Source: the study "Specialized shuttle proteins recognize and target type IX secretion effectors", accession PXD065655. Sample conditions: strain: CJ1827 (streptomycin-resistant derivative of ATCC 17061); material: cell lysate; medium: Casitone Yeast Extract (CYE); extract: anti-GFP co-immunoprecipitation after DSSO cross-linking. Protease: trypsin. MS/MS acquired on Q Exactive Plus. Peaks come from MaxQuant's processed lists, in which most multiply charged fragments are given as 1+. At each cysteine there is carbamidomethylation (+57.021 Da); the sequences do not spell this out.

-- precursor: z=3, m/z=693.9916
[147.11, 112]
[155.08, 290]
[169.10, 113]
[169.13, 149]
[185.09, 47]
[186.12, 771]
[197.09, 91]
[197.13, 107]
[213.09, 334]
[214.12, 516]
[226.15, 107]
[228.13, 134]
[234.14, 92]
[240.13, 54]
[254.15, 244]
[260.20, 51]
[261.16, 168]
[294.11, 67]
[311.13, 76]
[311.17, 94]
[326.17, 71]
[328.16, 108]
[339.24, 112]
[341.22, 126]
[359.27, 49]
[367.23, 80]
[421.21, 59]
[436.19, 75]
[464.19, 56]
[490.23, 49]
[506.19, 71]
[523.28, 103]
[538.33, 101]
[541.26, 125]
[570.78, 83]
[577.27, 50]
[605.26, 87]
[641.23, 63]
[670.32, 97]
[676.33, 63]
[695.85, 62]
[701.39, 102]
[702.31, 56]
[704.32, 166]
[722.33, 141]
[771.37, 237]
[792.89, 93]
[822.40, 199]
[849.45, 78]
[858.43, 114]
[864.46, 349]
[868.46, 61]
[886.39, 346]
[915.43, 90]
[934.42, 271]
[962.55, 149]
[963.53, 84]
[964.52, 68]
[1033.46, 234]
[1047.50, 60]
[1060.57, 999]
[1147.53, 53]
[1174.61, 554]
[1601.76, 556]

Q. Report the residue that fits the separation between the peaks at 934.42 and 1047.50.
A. The spacing of 113.08 matches leucine or isoleucine (L/I), whose residue mass is 113.08.

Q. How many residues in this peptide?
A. 17 residues.

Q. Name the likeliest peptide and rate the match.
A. EKSDVYPDLFDTM[+15.9949]YVNK [0.99]

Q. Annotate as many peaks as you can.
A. 886.39 = y7; 934.42 = b8; 771.37 = y6; 1033.46 = y8; 822.40 = y7-CH4SO; 261.16 = y2; 704.32 = b6-H2O; 722.33 = b6; 541.26 = b5-H2O; 147.11 = y1; 523.28 = y4; 670.32 = y5; 326.17 = internal-PDL; 1047.50 = b9; 240.13 = b2-H2O

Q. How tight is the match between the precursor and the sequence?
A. Using the theoretical m/z of 693.9908, one obtains an error of +1.1 ppm.

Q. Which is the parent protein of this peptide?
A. CubicO group peptidase, beta-lactamase class C family (SAMN05444388_102367, A0A1M5J3V2), residues 168 to 184.